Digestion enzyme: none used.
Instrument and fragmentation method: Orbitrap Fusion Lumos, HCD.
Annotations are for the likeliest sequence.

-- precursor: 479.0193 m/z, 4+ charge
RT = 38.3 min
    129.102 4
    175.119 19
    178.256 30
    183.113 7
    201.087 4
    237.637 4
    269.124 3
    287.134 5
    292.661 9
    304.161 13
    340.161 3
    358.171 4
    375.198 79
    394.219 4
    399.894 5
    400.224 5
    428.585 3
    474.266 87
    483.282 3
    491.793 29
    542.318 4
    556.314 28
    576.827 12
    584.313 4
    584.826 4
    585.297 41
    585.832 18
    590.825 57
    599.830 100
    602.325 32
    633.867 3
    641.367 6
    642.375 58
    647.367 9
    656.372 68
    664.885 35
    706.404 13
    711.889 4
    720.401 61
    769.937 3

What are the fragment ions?
| m/z | ion |
|---|---|
| 175.12 | y1 |
| 304.16 | y2 |
| 375.20 | y3 |
| 474.27 | y4 |
| 237.64 | y4^2 |
| 602.33 | y5 |
| 491.79 | b8^2 |
| 556.31 | b9^2 |
| 599.83 | b10^2 |
| 400.22 | b10^3 |
| 656.37 | b11^2 |
| 720.40 | b12^2 |
| 769.94 | b13^2 |
| 287.13 | y2-NH3 |
| 358.17 | y3-NH3 |
| 584.31 | y5-H2O |
| 585.30 | y5-NH3 |
| 292.66 | y5-H2O^2 |
| 183.11 | b2-NH3 |
| 483.28 | b8-NH3^2 |
| 590.83 | b10-H2O^2 |
| 647.37 | b11-H2O^2 |
| 711.89 | b12-NH3^2 |
| 201.09 | internal AE |

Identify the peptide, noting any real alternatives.
AKLRRELDESLQVAER
Estimated probability: 99%

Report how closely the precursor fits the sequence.
Calc. m/z 479.0195, error -0.5 ppm.

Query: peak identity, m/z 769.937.
m/z 769.937 represents b13^2, namely the first 13 residues (AKLRRELDESLQV), charge 2+.

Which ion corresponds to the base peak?
Identity of m/z 599.830: b10^2 - the first 10 residues (AKLRRELDES), charge 2+.

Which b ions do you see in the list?
b8, b9, b10, b11, b12 and b13.